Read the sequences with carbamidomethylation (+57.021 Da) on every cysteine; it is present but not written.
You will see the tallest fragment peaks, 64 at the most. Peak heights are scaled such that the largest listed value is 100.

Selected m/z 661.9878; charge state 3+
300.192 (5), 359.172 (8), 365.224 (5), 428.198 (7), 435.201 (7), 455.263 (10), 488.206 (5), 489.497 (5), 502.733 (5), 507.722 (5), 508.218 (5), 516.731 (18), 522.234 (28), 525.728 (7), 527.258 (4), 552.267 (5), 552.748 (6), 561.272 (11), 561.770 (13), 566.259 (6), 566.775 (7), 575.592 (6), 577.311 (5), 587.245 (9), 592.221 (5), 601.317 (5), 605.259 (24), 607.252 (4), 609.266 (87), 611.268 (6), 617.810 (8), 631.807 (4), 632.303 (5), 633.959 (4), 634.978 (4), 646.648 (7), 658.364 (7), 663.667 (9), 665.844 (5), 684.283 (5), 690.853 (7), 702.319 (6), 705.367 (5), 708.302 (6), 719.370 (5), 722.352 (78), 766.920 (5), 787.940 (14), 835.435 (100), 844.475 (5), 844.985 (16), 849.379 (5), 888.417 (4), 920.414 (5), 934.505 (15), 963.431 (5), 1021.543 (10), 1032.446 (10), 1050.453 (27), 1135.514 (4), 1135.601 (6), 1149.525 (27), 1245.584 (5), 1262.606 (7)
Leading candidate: MKDTEPFNSVLLSSMER (confidence 99%)
Chemical formula: C84H138N22O29S2; Theoretical neutral mass: 1982.9441 Da; Precursor mass error: -1.3 ppm; Explained intensity: 66%; Bond coverage: 10 of 16; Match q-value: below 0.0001; Observed mass: 1982.942 Da
Labelled peaks:
mz,ion
435.20,y3
522.23,y4
609.27,y5
722.35,y6
835.44,y7
934.51,y8
1021.54,y9
605.26,b5
702.32,b6
849.38,b7
963.43,b8
1050.45,b9
525.73,b9^2
1149.53,b10
1262.61,b11
631.81,b11^2
587.25,b5-18
1032.45,b9-18
516.73,b9-18^2
566.26,b10-18^2
1245.58,b11-17
300.19,int(SVL)
359.17,int(PFN)
632.30,b11^2 M+1

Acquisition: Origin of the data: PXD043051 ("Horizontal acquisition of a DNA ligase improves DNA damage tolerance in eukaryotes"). Sample species: Adineta vaga. The protease here was trypsin. Mass spectrometer: timsTOF Pro.